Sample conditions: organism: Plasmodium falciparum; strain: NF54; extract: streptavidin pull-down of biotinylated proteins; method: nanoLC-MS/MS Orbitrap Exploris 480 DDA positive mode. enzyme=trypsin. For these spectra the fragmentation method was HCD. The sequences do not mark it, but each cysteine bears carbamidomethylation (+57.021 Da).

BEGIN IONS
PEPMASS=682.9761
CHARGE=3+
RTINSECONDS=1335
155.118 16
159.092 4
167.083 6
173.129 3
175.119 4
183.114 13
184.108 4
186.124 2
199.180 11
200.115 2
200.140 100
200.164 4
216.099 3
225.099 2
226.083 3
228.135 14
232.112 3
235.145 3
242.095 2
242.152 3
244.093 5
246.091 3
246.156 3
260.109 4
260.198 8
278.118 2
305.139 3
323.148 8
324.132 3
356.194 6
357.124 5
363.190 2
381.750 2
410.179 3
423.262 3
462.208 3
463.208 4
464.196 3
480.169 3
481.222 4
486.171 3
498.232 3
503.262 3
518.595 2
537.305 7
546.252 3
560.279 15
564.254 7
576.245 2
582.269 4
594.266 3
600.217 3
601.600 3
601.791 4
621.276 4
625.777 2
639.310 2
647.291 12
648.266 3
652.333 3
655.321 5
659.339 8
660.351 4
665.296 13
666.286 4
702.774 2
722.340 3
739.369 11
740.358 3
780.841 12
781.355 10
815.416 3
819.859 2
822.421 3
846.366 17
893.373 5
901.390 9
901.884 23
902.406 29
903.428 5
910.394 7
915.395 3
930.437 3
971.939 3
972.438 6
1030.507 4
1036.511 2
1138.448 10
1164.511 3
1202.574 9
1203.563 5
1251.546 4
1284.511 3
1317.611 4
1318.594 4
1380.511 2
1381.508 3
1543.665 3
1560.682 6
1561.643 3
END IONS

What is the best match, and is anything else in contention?
NIQMNEDGDKYSDNYIK, 99%

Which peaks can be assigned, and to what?
200.14 = a2, 901.88 = y15-NH3^2, 846.37 = y14^2, 228.14 = b2, 780.84 = y13^2, 739.37 = y6, 1202.57 = y10, 901.39 = y15-H2O^2, 260.20 = y2, 910.39 = y15^2, 537.31 = y4, 1560.68 = y13, 356.19 = b3, 244.09 = internal NE, 1317.61 = y11, 601.79 = y10^2, 260.11 = internal QM, 423.26 = y3, 246.09 = internal MN, 226.08 = internal NE-H2O, 722.34 = y6-NH3, 1543.67 = y13-NH3, 652.33 = y5, 232.11 = internal QM-CO, 242.15 = internal IQ, 216.10 = internal NE-CO

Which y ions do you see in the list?
y2, y3, y4, y5, y6, y10, y11, y13, y14 and y15.

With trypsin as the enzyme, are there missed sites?
After K10; 1 in total.

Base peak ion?
The peak at m/z 200.140 belongs to a2, i.e. the first 2 residues (NI), charge 1+, minus CO.